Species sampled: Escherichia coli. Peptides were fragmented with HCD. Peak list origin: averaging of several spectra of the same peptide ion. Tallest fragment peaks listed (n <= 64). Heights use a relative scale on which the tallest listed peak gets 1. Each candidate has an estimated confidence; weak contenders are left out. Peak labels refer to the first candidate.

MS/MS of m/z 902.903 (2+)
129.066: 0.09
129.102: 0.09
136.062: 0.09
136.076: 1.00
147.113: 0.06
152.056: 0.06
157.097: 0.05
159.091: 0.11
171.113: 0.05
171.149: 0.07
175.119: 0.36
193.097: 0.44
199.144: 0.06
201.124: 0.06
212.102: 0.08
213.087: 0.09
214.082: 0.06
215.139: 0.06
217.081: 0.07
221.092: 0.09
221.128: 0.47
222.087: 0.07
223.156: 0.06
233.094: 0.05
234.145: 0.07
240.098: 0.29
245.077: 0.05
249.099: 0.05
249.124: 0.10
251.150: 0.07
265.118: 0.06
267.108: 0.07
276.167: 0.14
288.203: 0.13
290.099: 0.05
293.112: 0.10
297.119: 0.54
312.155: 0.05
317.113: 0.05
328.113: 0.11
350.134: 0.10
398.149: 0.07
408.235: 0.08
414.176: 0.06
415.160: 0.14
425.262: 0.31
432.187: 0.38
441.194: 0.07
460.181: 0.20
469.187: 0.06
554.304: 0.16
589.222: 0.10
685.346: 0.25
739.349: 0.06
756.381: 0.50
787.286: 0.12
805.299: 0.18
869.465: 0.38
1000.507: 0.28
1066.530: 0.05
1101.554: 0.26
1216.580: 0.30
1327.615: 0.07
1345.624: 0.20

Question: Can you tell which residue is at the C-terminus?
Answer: R, that is, arginine.

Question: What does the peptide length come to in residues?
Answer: 15 residues.

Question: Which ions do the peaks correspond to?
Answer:
y1: 175.119
y2: 288.203
y3: 425.262
y4: 554.304
y5: 685.346
y6: 756.381
y7: 869.465
y8: 1000.507
y9: 1101.554
y10: 1216.580
y11: 1345.624
b2: 240.098
b3: 297.119
b4: 460.181
b5: 589.222
b7: 805.299
y3-NH3: 408.235
y6-NH3: 739.349
y11-H2O: 1327.615
b2-H2O: 222.087
b7-H2O: 787.286
a2: 212.102
a4: 432.187
int. GY-CO: 193.097
int. DT: 217.081
int. GY: 221.092
int. HI-CO: 223.156
int. TM: 233.094
int. ED: 245.077
int. EH-H2O: 249.099
int. HI: 251.150
int. YE-CO: 265.118
int. EH: 267.108
int. YE: 293.112
int. GYE: 350.134
int. MEH: 398.149
int. AMEH: 469.187
immonium Y: 136.076

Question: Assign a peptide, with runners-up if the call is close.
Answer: Q(pyro)QGYEDTMLAMEHIR, probability 99%

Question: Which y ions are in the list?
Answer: y1, y2, y3, y4, y5, y6, y7, y8, y9, y10 and y11.

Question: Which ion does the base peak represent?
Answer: The annotation at m/z 136.076 is immonium Y, which stands for the immonium ion of tyrosine.

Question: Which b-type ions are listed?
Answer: b2, b3, b4, b5 and b7.